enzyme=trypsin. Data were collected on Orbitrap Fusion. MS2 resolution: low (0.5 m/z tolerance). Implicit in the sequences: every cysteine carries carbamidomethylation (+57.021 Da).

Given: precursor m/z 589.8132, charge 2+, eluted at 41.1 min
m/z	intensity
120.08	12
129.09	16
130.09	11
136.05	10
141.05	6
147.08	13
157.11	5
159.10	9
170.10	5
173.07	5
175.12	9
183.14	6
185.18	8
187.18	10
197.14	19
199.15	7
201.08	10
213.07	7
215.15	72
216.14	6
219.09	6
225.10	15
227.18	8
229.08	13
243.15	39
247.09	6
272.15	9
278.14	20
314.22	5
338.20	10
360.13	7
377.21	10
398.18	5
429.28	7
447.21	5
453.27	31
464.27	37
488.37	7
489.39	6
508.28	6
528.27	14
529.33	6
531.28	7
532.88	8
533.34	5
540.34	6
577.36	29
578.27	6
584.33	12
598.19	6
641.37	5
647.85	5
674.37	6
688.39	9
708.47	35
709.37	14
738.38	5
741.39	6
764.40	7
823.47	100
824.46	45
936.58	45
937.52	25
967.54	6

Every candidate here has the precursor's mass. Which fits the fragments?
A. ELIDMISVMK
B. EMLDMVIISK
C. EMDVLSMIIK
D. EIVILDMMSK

A = ELIDMISVMK.

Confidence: confident
Identified fragments:
ion	m/z
y1	147.08
y2	278.14
y3	377.21
y4	464.27
y5	577.36
y6	708.47
y7	823.47
y8	936.58
b2	243.15
y1-H2O	129.09
y3-NH3	360.13
y4-NH3	447.21
b2-H2O	225.10
b3-H2O	338.20
b4-H2O	453.27
b5-H2O	584.33
a2	215.15
y5 13C	578.27
y6 13C	709.37
y7 13C	824.46
y8 13C	937.52